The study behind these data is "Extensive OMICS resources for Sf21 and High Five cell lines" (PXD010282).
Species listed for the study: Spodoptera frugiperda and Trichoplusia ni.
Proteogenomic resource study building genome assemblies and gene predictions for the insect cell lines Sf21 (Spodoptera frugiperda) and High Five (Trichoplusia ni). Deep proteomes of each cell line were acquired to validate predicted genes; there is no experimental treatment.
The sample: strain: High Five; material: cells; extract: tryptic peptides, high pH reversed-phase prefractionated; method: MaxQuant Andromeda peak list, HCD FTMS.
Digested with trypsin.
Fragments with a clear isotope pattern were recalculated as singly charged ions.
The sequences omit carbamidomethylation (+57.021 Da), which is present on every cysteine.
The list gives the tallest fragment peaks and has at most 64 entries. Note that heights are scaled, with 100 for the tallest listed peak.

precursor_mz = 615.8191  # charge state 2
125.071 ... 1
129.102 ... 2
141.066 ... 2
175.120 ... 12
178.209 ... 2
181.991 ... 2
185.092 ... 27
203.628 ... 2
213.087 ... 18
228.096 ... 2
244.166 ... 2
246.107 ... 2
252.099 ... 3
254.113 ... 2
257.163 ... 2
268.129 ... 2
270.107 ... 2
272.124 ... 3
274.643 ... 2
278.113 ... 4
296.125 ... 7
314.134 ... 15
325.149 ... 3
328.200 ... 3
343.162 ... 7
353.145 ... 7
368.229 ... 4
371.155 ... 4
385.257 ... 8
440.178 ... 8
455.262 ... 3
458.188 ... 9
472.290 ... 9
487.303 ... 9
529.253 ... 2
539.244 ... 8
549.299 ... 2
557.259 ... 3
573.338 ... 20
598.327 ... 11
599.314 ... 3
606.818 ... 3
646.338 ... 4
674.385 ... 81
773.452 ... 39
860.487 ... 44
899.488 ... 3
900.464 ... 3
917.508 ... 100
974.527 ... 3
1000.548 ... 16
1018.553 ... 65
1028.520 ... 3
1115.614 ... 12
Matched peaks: [(175.120, "y1"), (185.092, "a2"), (213.087, "b2"), (228.096, "internal TGS-18"), (246.107, "internal TGS"), (296.125, "b3-18"), (314.134, "b3"), (343.162, "a4"), (353.145, "b4-18"), (368.229, "y3-17"), (371.155, "b4"), (385.257, "y3"), (440.178, "b5-18"), (455.262, "y4-17"), (458.188, "b5"), (472.290, "y4"), (539.244, "b6-18"), (549.299, "y11-18(2+)"), (557.259, "b6"), (573.338, "y5"), (606.818, "precursor-18(2+)"), (674.385, "y6"), (773.452, "y7"), (860.487, "y8"), (899.488, "y9-18"), (917.508, "y9"), (1000.548, "y10-18"), (1018.553, "y10"), (1115.614, "y11")]
First choice: DPTGSVTTSPIR (99%)
Mods: none; Calculated monoisotopic mass: 1229.6252 Da; Mass error: -1.2 ppm; Protein: Uncharacterized protein LOC113501504 isoform X1 (LOC113501504, A0A7E5WE84); Observed mass: 1229.624 Da